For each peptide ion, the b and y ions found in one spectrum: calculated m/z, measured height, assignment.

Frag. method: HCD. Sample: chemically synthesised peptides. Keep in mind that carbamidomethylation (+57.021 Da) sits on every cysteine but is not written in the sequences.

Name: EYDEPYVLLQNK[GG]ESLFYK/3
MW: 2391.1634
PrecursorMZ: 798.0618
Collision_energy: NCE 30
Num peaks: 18
147.113 36 y1
293.113 10 b2
310.176 35 y2
408.140 9 b3
457.245 41 y3
571.796 18 y8++
657.361 29 y5
692.367 26 y10++
748.909 32 y11++
786.403 26 y6
879.975 15 y13++
928.501 100 y14++
1028.541 24 y7
1050.536 11 y16++
1142.584 39 y8
1270.643 51 y9
1383.727 41 y10
1496.811 27 y11

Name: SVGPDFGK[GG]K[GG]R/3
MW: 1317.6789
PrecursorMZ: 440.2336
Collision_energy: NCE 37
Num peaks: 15
175.119 28 y1
187.108 29 b2
244.129 3 b3
330.201 7 y3++
358.712 4 y4++
417.257 24 y2
432.246 12 y5++
489.759 2 y6++
538.286 29 y7++
566.797 7 y8++
659.395 40 y3
716.416 100 y4
863.485 67 y5
978.512 57 y6
1075.564 1 y7

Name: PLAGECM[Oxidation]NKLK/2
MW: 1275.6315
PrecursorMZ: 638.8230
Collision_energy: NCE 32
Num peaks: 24
147.113 20 y1
211.144 95 b2
260.197 16 y2
282.181 35 b3
339.203 4 b4
388.292 4 y3
405.204 2 y6++
468.245 9 b5
498.236 12 y8++
502.335 6 y4
533.755 46 y9++
565.770 9 b10++
590.297 34 y10++
628.276 4 b6
649.370 5 y5
775.311 3 b7
809.401 18 y6
889.354 3 b8
938.443 9 y7
995.465 47 y8
1017.449 8 b9
1066.502 100 y9
1130.533 4 b10
1179.586 20 y10

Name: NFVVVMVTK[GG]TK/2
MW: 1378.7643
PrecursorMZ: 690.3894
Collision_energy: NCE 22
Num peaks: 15
147.113 9 y1
248.160 11 y2
262.119 49 b2
361.187 91 b3
460.255 54 b4
490.298 18 y3
559.324 25 b5
559.834 16 y9++
591.346 31 y4
789.433 14 b7
821.455 60 y6
920.523 81 y7
1019.592 100 y8
1118.660 47 y9
1132.618 8 b9

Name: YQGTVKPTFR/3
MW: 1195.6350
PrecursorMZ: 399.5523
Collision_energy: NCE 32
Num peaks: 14
175.119 9 y1
260.648 8 y4++
292.129 6 b2
322.187 4 y2
324.695 6 y5++
349.151 1 b3
423.235 9 y3
424.753 2 y7++
453.264 10 y8++
517.293 1 y9++
520.288 100 y4
648.383 22 y5
747.451 7 y6
848.499 2 y7

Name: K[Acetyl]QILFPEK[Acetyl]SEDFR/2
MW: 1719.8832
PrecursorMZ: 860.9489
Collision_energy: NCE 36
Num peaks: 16
175.119 10 y1
299.171 100 b2
322.187 82 y2
412.255 50 b3
437.214 7 y3
525.249 4 y8++
525.340 5 b4
566.257 3 y4
653.289 6 y5
823.394 16 y6
952.437 4 y7
1049.490 95 y8
1196.558 43 y9
1309.642 33 y10
1422.726 24 y11
1550.785 2 y12

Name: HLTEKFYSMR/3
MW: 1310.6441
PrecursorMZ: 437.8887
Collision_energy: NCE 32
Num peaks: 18
175.119 35 y1
251.150 67 b2
278.631 2 y4++
306.159 7 y2
352.198 12 b3
378.706 8 b6++
393.191 61 y3
416.213 6 y6++
460.237 3 b7++
480.734 2 y7++
481.241 16 b4
531.258 7 y8++
556.255 100 y4
587.800 4 y9++
609.336 7 b5
703.323 56 y5
831.418 9 y6
960.461 3 y7

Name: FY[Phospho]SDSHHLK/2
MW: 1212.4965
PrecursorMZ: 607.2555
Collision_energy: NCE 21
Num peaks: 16
147.113 30 y1
260.197 35 y2
391.105 92 b2
397.256 26 y3
477.661 8 b7++
478.137 7 b3
533.721 33 y8++
534.203 35 b8++
534.315 12 y4
593.164 38 b4
621.347 32 y5
736.374 8 y6
817.255 24 b6
823.406 100 y7
954.314 28 b7
1067.398 48 b8

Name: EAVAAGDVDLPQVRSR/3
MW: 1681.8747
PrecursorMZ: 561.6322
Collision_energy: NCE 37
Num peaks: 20
175.119 5 y1
201.087 26 b2
262.151 2 y2
300.155 7 b3
371.193 2 b4
371.720 18 y6++
418.252 2 y3
428.262 100 y7++
485.775 8 y8++
517.320 1 y4
535.309 35 y9++
592.823 6 y10++
621.333 35 y11++
645.379 1 y5
656.852 40 y12++
692.371 44 y13++
741.905 11 y14++
742.432 15 y6
855.516 3 y7
970.543 2 y8

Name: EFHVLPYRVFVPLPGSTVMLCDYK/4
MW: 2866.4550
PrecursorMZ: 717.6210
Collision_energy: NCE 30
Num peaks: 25
147.113 9 y1
310.176 24 y2
414.177 24 b3
415.183 3 y6++
425.203 8 y3
513.246 28 b4
571.311 10 b9++
585.234 27 y4
626.330 24 b5
635.794 32 y11++
644.846 28 b10++
680.375 3 b18+++
694.380 100 b11++
698.318 41 y5
742.906 34 b12++
799.448 61 b13++
829.358 77 y6
928.427 24 y7
1029.474 9 y8
1116.506 5 y9
1141.615 3 b9
1173.528 13 y10
1270.581 12 y11
1288.684 8 b10
1387.752 17 b11

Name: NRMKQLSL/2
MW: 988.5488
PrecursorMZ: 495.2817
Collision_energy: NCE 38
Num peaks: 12
132.102 44 y1
219.134 75 y2
265.647 5 b4++
271.151 36 b2
329.676 42 b5++
386.218 30 b6++
402.192 40 b3
429.734 18 b7++
530.287 100 b4
658.345 90 b5
771.429 19 b6
858.461 6 b7

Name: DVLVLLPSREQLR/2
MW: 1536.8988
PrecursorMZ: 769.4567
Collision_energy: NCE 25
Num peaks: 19
175.119 21 y1
215.103 5 b2
288.203 2 y2
328.187 17 b3
416.262 16 y3
427.255 20 b4
443.249 4 y7++
499.791 5 y8++
540.339 22 b5
545.304 3 y4
556.333 4 y9++
605.867 4 y10++
653.423 12 b6
662.409 8 y11++
711.943 100 y12++
885.490 10 y7
998.574 3 y8
1122.652 10 b10
1363.794 13 b12

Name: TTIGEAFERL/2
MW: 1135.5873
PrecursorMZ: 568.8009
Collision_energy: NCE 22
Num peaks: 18
203.103 45 b2
288.203 5 y2
316.187 7 b3
373.208 7 b4
417.246 8 y3
467.753 60 y8++
502.251 9 b5
503.254 19 b9++
518.277 7 y9++
564.314 22 y4
573.288 6 b6
635.351 34 y5
720.356 2 b7
764.394 17 y6
821.415 100 y7
849.399 2 b8
934.499 62 y8
1035.547 2 y9

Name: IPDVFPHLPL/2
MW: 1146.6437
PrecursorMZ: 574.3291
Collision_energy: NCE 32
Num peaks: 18
211.144 5 b2
229.155 100 y2
326.171 3 b3
342.239 6 y3
403.713 19 b7++
425.239 3 b4
479.298 2 y4
508.782 1 b9++
517.787 22 y9++
572.308 4 b5
576.350 10 y5
669.361 3 b6
723.419 5 y6
806.420 38 b7
822.487 3 y7
919.504 11 b8
937.514 7 y8
1034.567 6 y9